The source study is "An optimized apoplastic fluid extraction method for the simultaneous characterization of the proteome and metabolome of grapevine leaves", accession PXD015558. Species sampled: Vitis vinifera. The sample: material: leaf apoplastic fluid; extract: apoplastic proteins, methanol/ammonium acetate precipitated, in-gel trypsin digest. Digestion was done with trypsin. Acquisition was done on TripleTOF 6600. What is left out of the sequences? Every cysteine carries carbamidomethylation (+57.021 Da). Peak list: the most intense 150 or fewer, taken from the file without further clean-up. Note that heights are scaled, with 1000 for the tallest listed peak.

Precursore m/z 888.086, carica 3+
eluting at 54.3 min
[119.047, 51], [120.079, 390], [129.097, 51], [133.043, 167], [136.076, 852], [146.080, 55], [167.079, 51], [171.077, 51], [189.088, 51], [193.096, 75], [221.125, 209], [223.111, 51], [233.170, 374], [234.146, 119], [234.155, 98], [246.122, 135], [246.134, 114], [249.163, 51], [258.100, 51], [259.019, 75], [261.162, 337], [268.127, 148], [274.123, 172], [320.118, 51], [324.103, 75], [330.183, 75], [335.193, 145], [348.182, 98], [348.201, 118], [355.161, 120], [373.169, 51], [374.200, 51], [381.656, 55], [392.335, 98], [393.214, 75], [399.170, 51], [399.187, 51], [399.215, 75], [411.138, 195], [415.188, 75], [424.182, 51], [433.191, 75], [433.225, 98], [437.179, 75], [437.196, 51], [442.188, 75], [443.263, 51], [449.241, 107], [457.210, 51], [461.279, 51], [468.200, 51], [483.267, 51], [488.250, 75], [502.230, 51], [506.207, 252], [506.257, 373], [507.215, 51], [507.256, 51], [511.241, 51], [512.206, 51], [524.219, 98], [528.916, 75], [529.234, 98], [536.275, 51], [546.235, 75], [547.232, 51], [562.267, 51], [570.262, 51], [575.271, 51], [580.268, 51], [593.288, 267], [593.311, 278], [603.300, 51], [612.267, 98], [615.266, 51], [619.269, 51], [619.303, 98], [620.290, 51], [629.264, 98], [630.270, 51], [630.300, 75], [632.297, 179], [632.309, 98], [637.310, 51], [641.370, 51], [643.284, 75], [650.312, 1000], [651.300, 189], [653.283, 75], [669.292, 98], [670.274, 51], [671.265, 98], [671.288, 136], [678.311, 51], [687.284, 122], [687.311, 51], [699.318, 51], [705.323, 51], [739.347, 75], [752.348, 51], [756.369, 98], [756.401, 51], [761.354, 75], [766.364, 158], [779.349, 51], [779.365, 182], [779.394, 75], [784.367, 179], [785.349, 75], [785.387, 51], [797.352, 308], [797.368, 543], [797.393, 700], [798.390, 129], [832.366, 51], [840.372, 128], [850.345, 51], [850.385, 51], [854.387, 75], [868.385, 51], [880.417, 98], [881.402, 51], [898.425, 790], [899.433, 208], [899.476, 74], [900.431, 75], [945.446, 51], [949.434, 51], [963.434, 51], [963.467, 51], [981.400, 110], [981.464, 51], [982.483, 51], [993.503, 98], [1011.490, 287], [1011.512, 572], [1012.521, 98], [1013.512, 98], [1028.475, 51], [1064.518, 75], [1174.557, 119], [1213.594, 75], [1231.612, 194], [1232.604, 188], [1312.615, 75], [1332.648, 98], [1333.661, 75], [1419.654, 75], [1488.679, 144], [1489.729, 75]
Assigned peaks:
ion	m/z
Imm-F	120.08
Imm-C(cam)	133.04
Imm-Y	136.08
int ST-H2O	171.08
int ST	189.09
a2	233.17
y2	234.15
b2	261.16
int CL	274.12
int YC	324.10
b3-H2O	330.18
y3	335.19
b3	348.20
int PSTS	373.17
y4-H2O	374.20
y9^2	399.19
int SYC	411.14
y5	449.24
a4	483.27
y6-H2O	488.25
y6	506.26
y6 isotope	507.26
b4	511.24
int SYCL	524.22
int PSTSSS	547.23
y7-H2O	575.27
y7	593.29
y8-H2O	632.30
a5	643.28
y8	650.31
b5-H2O	653.28
b5	671.29
a6	756.37
b6-H2O	766.36
y9-H2O	779.37
b6	784.37
y9	797.37
y25^3	850.39
y10-H2O	880.42
b7	881.40
y10	898.43
y10 isotope	899.43
y10 2nd isotope	900.43
y11-H2O	993.50
y11	1011.51
y11 isotope	1012.52
y11 2nd isotope	1013.51
y12	1174.56
y13-H2O	1213.59
y13	1231.61
y13 isotope	1232.60
b12-H2O	1312.62
y14	1332.65
y14 isotope	1333.66
y15	1419.65
b14	1488.68
y16-NH3	1489.73
Peptide call: LFSYCLPSTSSSTGYLTFGSGGGTSK
Estimated probability: 99%
Other contenders: none found
Modified residues: only the fixed ones
Formula: C117H176N28O41S
Intensity explained: 56%
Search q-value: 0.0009
Observed mass: 2661.236 Da